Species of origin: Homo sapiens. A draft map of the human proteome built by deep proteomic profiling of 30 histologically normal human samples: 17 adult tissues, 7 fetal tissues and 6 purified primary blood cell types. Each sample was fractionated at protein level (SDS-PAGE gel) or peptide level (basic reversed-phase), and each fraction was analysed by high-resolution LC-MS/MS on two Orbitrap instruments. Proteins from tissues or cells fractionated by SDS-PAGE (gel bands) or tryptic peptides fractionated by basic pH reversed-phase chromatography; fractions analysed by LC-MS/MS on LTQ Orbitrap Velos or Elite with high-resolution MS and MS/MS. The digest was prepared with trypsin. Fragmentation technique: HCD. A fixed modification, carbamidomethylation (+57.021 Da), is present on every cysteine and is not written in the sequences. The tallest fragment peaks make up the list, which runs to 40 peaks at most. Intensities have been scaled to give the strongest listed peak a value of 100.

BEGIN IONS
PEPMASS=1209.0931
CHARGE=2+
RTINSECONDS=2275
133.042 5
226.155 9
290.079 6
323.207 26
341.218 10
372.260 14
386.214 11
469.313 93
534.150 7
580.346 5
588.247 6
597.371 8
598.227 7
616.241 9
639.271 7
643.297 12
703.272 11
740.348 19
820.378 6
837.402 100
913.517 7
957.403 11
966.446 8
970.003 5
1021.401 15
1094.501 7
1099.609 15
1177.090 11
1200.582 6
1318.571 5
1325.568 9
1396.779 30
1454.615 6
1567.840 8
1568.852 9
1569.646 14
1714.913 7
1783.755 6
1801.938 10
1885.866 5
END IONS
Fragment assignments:
mz,ion
469.31,y4
1396.78,y13
323.21,int(PPK)
1021.40,b9
1099.61,y10
372.26,y3
703.27,b6
957.40,b9-64
1177.09,p-64^2
1801.94,y17
616.24,b5
226.16,int(PK)
1568.85,y15 iso1
597.37,y5
1567.84,y15
913.52,y8
639.27,b6-64
1714.91,y16
598.23,b5-18
588.25,a5
1200.58,p-17^2
580.35,y5-17
970.00,y18^2
1318.57,b12
Leading candidate: M(+15.99)ETTHSFGNPSISVSTQQPPKK (probable)
Modified residues: oxidation on M1
Molecular formula: C103H165N29O36S
Calculated mass: 2416.1693 Da
Precursor error: +1.0 ppm
From protein: Lipoma-preferred partner (LPP, Q93052)
Location: 23-44
Protein's organism: Homo sapiens
Order not shown by the fragments: M1-T4, G8-N9, P10-I12, S13-V14, S15-Q17, P20-K22